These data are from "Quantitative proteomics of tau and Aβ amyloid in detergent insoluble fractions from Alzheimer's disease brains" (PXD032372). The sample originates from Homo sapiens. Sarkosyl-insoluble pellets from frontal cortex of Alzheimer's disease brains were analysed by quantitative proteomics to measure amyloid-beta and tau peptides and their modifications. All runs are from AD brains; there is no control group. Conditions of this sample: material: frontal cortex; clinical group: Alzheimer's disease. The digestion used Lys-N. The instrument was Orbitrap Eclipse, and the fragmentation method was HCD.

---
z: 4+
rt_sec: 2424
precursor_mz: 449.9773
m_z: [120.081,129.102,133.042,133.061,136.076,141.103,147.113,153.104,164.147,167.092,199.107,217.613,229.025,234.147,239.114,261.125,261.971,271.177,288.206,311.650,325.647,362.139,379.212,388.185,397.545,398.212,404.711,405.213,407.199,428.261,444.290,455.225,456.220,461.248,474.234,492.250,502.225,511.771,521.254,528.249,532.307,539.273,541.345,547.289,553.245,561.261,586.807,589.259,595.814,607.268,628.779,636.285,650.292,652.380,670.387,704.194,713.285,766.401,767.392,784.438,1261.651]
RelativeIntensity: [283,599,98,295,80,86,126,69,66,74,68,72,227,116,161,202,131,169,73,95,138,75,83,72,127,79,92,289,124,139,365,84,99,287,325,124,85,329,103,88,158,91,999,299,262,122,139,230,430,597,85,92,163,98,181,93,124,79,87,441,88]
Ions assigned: 288.206 = y_2+; 444.290 = y_4+; 541.345 = y_5+; 271.177 = y_5++; 670.387 = y_6+; 784.438 = y_7+; 461.248 = y_8++; 511.771 = y_9++; 547.289 = y_10++; 595.814 = y_11++; 397.545 = y_11+++; 405.213 = b_3+; 492.250 = b_4+; 607.268 = b_5+; 388.185 = b_7++; 628.779 = b_11++; 652.380 = y_6-H2O+; 767.392 = y_7-NH3+; 586.807 = y_11-H2O++; 474.234 = b_4-H2O+; 589.259 = b_5-H2O+; 239.114 = internal TH; 650.292 = internal PATHNE; 120.081 = imm. F
Possible peptides:
#1 KFESDPATHNEPGVRL (99%)
Chemical formula: C78H121N23O26; Theoretical neutral mass: 1795.8853 Da; Backbone bonds with an ion: 11 of 15; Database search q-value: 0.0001; Source protein: Septin-11 (SEPTIN11, Q9NVA2); Order not shown by the fragments: K1-E3, G13-V14, R15-L16